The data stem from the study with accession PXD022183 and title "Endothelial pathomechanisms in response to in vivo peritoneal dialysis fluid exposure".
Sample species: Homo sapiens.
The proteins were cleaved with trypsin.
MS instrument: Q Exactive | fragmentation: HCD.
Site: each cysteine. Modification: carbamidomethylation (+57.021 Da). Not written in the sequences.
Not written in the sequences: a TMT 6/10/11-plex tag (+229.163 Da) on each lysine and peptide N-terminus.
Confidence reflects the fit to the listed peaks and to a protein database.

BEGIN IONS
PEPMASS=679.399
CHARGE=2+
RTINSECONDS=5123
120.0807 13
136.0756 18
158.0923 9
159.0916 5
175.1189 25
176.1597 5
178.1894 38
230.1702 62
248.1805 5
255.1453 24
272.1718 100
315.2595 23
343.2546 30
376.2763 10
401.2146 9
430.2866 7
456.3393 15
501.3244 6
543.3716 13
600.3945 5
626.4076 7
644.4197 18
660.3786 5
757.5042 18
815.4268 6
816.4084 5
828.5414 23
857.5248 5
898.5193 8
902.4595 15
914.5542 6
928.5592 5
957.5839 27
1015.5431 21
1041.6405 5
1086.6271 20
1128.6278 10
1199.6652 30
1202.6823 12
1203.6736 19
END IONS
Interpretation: LLSTLAEEPR (0.99)
PTMs: only the fixed ones
Formula: C57[13C]4H105N14[15N]O19
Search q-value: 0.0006
Protein: Nitric oxide synthase 3 (NOS3, P29474)
Residues: 876-885
Order not shown by the fragments: none
Matched peaks:
* 175.12 = y1
* 272.17 = y2
* 401.21 = y3
* 815.43 = y7
* 902.46 = y8
* 1015.54 = y9
* 343.25 = b1
* 456.34 = b2
* 543.37 = b3
* 644.42 = b4
* 757.50 = b5
* 828.54 = b6
* 957.58 = b7
* 1086.63 = b8
* 158.09 = y1-NH3
* 255.15 = y2-NH3
* 626.41 = b4-H2O
* 315.26 = a1
* 230.17 = intact tag